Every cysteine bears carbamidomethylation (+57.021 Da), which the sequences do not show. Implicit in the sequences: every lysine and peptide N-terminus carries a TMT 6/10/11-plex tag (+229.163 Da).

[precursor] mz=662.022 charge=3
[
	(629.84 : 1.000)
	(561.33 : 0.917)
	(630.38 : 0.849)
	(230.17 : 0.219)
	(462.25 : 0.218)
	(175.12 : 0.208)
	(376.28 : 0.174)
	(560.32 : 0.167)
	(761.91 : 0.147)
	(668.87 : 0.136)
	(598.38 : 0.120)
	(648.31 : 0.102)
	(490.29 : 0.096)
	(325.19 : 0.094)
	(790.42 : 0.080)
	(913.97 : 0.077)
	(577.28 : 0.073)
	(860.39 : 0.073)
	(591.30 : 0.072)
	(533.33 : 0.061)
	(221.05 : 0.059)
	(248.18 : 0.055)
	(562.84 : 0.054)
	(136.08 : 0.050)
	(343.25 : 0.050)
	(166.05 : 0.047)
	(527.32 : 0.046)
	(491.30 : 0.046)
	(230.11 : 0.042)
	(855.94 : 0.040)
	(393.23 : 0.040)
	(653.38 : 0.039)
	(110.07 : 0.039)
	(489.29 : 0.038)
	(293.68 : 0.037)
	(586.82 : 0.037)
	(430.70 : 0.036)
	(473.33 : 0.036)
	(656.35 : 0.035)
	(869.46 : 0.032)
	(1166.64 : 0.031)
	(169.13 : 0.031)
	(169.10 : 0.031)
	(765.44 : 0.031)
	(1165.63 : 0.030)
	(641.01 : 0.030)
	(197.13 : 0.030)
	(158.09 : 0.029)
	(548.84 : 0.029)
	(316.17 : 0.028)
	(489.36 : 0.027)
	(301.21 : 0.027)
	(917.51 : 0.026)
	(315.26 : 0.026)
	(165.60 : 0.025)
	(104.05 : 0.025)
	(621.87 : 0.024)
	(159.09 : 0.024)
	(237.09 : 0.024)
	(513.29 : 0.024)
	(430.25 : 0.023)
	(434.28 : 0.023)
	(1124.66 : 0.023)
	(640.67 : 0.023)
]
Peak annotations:
mz,ion
104.05,imm M
158.09,y1-NH3
175.12,y1
230.11,internal ASA
230.17,tag ion
293.68,b3 2+
301.21,b1
430.25,b2
430.70,y8 2+
462.25,y4
527.32,b8 2+
562.84,b9 2+
577.28,y5
648.31,y6
656.35,p-NH3 3+
668.87,b11 2+
761.91,b13 2+
765.44,b5-NH3
790.42,b14 2+
855.94,b15 2+
860.39,y8
1124.66,b9
Peptide matches:
1) AERPVLASAPDAN(+0.98)GMVR, very strong
Mods: deamidation on N13 | Calculated monoisotopic mass: 1983.0410 Da | Backbone bonds with an ion: 11 of 16 | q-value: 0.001 | Neutral mass: 1983.044 Da | Order not fixed by the main ion series: P4-S8, P10-D11

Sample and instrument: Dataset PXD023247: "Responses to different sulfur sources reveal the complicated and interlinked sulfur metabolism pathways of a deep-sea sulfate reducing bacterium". The sample was obtained from Oceanidesulfovibrio marinus. Sample details: run type: fraction series; strain: CS1; material: cells. The proteins underwent trypsin digestion. Recorded with HCD fragmentation (instrument: Q Exactive Plus).